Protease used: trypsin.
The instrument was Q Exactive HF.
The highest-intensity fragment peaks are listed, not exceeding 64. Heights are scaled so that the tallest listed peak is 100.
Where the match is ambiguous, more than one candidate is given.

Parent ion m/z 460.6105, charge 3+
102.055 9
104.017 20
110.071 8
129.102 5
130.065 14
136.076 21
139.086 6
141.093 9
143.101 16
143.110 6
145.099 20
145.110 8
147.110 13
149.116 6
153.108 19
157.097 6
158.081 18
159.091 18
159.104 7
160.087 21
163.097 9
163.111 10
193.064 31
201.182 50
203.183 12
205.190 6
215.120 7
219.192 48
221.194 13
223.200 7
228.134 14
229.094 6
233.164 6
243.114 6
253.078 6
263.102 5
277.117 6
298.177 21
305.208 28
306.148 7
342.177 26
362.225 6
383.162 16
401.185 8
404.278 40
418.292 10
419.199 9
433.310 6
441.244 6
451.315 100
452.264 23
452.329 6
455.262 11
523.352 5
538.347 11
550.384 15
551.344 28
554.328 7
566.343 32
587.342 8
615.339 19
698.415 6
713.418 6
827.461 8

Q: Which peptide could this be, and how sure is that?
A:
  LNNLVLFDK(itraq8): 99%

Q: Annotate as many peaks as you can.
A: 451.315: y1 | 566.343: y2 | 713.418: y3 | 228.134: b2 | 342.177: b3 | 455.262: b4 | 554.328: b5 | 433.310: y1-H2O | 441.244: NNLV internal

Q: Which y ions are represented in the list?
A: y1, y2 and y3.

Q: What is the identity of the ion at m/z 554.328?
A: Identity of m/z 554.328: b5 - the first 5 residues (LNNLV), charge 1+.

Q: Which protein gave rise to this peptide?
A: 40S ribosomal protein S25 (C7M84_012695, A0A423SY07), residues 42 to 50.

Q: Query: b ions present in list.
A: b2, b3, b4 and b5.